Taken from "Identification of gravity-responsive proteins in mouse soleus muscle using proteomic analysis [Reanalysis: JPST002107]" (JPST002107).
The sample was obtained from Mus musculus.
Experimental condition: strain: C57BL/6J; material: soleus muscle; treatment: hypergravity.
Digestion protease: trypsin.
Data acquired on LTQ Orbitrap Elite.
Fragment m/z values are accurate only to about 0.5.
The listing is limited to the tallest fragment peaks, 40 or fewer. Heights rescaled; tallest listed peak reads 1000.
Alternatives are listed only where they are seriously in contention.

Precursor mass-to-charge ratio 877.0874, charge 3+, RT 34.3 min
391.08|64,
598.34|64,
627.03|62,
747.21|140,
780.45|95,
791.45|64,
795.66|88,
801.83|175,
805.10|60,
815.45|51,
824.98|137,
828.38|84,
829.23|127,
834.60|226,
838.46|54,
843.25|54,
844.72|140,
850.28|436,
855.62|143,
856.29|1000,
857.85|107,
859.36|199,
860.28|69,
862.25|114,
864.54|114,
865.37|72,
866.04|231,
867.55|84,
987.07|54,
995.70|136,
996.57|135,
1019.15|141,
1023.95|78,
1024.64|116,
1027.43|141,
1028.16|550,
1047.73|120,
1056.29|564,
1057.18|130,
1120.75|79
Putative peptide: [Carbamidomethyl]-LNYKPQEEYPDLSKHNNHM[Oxidation]AK (15%) or LNYK[Carbamidomethyl]PQEEYPDLSKHNNHM[Oxidation]AK (10%) or LNYKPQE[Carbamidomethyl]EYPDLSKHNNHM[Oxidation]AK (5%)
The site of the modification is ambiguous.
Neutral mass: 2628.240 Da
Ions assigned (first sequence): {"850.28": "y14++", "867.55": "y7", "995.70": "y8", "1027.43": "y17++"}